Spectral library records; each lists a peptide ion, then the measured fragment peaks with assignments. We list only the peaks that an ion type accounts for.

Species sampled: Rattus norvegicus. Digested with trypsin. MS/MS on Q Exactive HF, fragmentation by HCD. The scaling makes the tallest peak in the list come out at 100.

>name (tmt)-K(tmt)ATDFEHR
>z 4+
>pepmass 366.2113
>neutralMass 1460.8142
mass, rel. int., label
102.056, 17, imm(E)
110.072, 44, imm(H)
112.087, 4, imm(R-NH3)
120.081, 84, imm(F)
156.592, 14, y2++
157.109, 2, y1-H2O
158.093, 4, y1-NH3
175.119, 37, y1
212.109, 6, y3-H2O++
230.171, 19, intact tag
294.169, 5, y2-H2O
294.218, 6, b1++
294.648, 5, y4++
295.152, 5, y2-NH3
312.178, 49, y2
361.711, 2, p-H2O++++
371.256, 6, b3-H2O++
380.259, 10, b3++
423.211, 12, y3-H2O
437.774, 100, b4++
441.221, 20, y3
511.305, 8, b5++
588.289, 5, y4
703.311, 3, y5
//
Confidence in the match: very strong

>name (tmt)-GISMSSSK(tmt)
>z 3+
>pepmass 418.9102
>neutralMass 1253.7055
mass, rel. int., label
104.053, 55, imm(M)
223.154, 6, y2-H2O++
230.171, 70, intact tag
287.192, 12, b1
372.282, 8, a2
376.276, 79, y1
400.277, 34, b2
463.308, 62, y2
469.298, 28, b3-H2O
487.309, 100, b3
550.342, 38, y3
590.353, 15, a4
600.343, 5, b4-H2O
618.351, 32, b4
637.373, 23, y4
687.369, 13, b5-H2O
705.380, 9, b5
//
Confidence in the match: very strong

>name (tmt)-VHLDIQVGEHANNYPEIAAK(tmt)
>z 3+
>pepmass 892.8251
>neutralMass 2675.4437
mass, rel. int., label
110.072, 22, imm(H)
230.171, 42, intact tag
301.246, 4, a1
329.239, 15, b1
376.276, 27, y1
447.315, 17, y2
466.302, 7, b2
468.282, 8, b6++
518.352, 20, y3
546.329, 5, b8++
579.384, 6, b3
631.436, 8, y4
679.378, 26, b10++
694.410, 17, b4
714.893, 16, b11++
728.898, 10, y11++
760.480, 5, y5
771.917, 19, b12++
807.497, 5, b5
820.419, 8, b13-NH3++
828.939, 35, b13++
857.533, 100, y6
871.461, 6, y14++
886.825, 8, p-H2O+++
887.152, 26, p-NH3+++
901.958, 8, b14-NH3++
910.470, 35, b14++
935.556, 10, b6
1020.597, 15, y7
1023.523, 5, b16++
1034.630, 10, b7
1134.632, 8, y8
1174.630, 8, y19++
1220.693, 22, b9
1248.672, 12, y9
1319.709, 9, y10
1625.832, 6, y13-NH3
//
Confidence in the match: very strong

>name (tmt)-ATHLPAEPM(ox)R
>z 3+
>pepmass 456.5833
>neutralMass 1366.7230
mass, rel. int., label
102.056, 10, imm(E)
110.072, 63, imm(H)
112.087, 11, imm(R-NH3)
158.093, 17, y1-NH3
175.119, 85, y1
230.171, 43, intact tag
270.161, 39, b3++
273.212, 4, a1
298.141, 8, int. PAE
301.208, 9, b1
355.209, 21, y3-CH4SO
358.674, 22, y6++
384.244, 6, b2-H2O
402.255, 38, b2
419.207, 13, y3
484.254, 7, y4-CH4SO
511.320, 24, a3
521.299, 8, b3-H2O
539.315, 100, b3
548.250, 7, y4
555.291, 20, y5-CH4SO
619.287, 16, y5
652.337, 82, y6-CH4SO
716.342, 28, y6
//
Confidence in the match: very strong

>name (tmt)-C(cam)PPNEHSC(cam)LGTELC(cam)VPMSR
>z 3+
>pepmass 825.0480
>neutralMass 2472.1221
mass, rel. int., label
102.056, 7, imm(E)
110.072, 90, imm(H)
175.119, 24, y1
225.099, 5, int. HS
230.170, 33, intact tag
248.071, 7, int. SC(cam)
262.152, 6, y2
267.111, 4, int. EH
362.208, 11, a1
390.201, 58, b1
438.199, 9, int. PPNE
473.218, 16, y4-NH3
473.726, 4, b6-H2O++
482.730, 68, b6++
490.245, 85, y4
517.240, 18, b7-H2O++
526.246, 59, b7++
575.257, 5, int. PPNEH
589.318, 15, y5
597.257, 39, b8-H2O++
606.261, 57, b8++
662.804, 27, b9++
682.310, 4, b10-H2O++
691.313, 25, b10++
698.350, 22, b4
732.833, 22, b11-H2O++
741.843, 6, b11++
749.345, 34, y6
797.855, 11, b12-NH3++
806.360, 25, b12++
819.045, 51, p-H2O+++
827.393, 83, b5
862.431, 44, y7
862.903, 15, b13++
942.918, 14, b14++
964.454, 21, b6
991.474, 28, y8
1033.466, 6, b7-H2O
1042.470, 21, y18++
1051.493, 7, b7
1074.507, 5, y9-H2O
1092.525, 27, y9
1131.536, 7, y10-H2O
1149.540, 100, y10
1262.628, 35, y11
1422.653, 33, y12
1509.694, 44, y13
//
Confidence in the match: very strong